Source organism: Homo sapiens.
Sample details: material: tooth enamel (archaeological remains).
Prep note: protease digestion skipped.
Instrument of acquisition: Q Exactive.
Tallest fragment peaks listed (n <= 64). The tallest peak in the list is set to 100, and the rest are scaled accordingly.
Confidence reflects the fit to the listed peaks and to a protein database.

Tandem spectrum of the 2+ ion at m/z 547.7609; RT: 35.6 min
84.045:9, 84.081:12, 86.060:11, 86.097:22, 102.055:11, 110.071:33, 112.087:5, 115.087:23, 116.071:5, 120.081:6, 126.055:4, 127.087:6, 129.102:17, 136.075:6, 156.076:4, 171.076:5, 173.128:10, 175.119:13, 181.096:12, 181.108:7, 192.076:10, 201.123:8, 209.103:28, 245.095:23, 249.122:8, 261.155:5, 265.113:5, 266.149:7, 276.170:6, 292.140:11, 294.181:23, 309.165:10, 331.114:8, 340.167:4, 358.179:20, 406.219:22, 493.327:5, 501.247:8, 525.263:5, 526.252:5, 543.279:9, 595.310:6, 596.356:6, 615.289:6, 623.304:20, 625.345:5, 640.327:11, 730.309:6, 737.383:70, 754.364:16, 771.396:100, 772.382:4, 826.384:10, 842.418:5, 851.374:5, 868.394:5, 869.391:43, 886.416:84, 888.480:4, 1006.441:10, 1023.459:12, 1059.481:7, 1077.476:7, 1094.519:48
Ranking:
#1 AHDGGRYYR	very high, 99%
Modifications: none
Cleavages seen: 5 of 8
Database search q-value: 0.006
Source protein: Collagen alpha-1(I) chain (COL1A1, P02452)
Neutral mass: 1093.507 Da
Identified fragments:
immonium H: 110.071
immonium R-NH3: 112.087
immonium Y: 136.075
y1: 175.119
a2: 181.108
b2: 209.103
y3: 501.247
y4-NH3: 640.327
y6-NH3: 754.364
y6: 771.396
y7-H2O: 868.394
y7-NH3: 869.391
y7: 886.416
y8-NH3: 1006.441
y8: 1023.459
prec: 1094.519